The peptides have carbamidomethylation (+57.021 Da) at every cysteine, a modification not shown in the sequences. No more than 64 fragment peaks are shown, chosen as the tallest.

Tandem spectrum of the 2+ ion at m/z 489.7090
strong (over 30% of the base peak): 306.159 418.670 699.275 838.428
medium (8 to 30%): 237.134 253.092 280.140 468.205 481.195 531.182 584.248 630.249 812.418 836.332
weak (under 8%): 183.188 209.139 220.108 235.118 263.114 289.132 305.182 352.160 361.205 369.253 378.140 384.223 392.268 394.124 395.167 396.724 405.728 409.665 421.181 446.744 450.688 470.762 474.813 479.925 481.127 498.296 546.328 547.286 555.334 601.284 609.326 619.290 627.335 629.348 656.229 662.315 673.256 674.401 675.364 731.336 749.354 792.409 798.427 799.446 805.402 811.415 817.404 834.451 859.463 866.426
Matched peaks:
306.159: y2 +MR
421.181: y3 +D
584.248: y4 +Y
699.275: y5 +D
836.332: y6 +H
418.670: y6++
280.140: b2 +[Carbamyl]-VH
395.167: b3 +D
673.256: b5 +YD
289.132: y2-NH3
409.665: y6-H2O++
481.195: precursor-NH3++
253.092: int HD
394.124: int DYD
531.182: int HDYD
Top hit: [Carbamyl]-VHDYDMR [secure, 99%]
Mods: carbamylation on the N-terminus; Molecular formula: C40H59N13O14S; Monoisotopic mass: 977.4025 Da; Precursor mass error: +1.0 ppm; Backbone bonds with an ion: 5 of 6; Protein: YTH domain-containing protein 1 (YTHDC1, Q96MU7); Position in protein: 653-659; Organism: Homo sapiens

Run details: Taxon: Homo sapiens. Recorded for this sample: strain: BT-474; material: cultured breast cancer cells; extract: full proteome, hydrophilic strong anion exchange fractionation; fraction: 18. The proteins had been digested by trypsin. Dissociation method: HCD.